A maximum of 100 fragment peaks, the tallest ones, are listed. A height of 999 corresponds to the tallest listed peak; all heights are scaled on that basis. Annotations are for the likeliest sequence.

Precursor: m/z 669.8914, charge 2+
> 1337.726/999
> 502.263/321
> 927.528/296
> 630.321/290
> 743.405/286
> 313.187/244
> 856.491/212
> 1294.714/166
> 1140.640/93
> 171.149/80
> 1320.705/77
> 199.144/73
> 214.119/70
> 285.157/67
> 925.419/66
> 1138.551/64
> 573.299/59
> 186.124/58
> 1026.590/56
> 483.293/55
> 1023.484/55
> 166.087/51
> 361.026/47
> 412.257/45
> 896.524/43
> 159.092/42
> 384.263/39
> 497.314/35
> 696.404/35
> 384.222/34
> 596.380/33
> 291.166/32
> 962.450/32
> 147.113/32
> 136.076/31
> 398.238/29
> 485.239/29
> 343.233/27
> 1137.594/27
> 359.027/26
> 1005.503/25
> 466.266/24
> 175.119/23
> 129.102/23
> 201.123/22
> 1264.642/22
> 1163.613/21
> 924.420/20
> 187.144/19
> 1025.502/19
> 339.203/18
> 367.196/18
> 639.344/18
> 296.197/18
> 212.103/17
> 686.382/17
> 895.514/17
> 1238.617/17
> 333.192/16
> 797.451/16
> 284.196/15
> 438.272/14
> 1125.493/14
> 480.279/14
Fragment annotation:
y1 +K	147.11
y3 +SG	291.17
y5 +PN	502.26
y6 +A	573.30
y7 +G	630.32
y8 +I	743.41
y9 +I	856.49
y10 +A	927.53
y11 +V	1026.59
y12 +N	1140.64
b2 +VV	199.14
b3 +N	313.19
b4 +V	412.26
b5 +A	483.29
b6 +I	596.38
y1-H2O	129.10
y2-H2O	186.12
y5-NH3	485.24
b5-NH3	466.27
a2	171.15
a4	384.26
internal PN	212.10
internal VN	214.12
internal VAI	284.20
internal NVA	285.16
internal IGAP	339.20
internal VNVA	384.22
internal NVAI	398.24
Best candidate: VVNVAIIGAPNSGK (0.99)
PTMs: none | Molecular formula: C59H103N17O18 | Calculated mass: 1337.7667 Da | Precursor error: +1.2 ppm | Bonds covered: 10 of 13 | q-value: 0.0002 | Measured neutral mass: 1337.768 Da | Residues whose order the peaks leave open: P10-N11, S12-G13

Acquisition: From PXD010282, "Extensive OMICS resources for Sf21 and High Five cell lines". Species listed for the study: Spodoptera frugiperda and Trichoplusia ni. Sample conditions: strain: High Five; material: cells; extract: tryptic peptides, high pH reversed-phase prefractionated; method: MaxQuant Andromeda peak list, HCD FTMS. The peptides result from digestion with trypsin. Where isotope peaks gave a fragment's charge, it was converted to its singly charged m/z.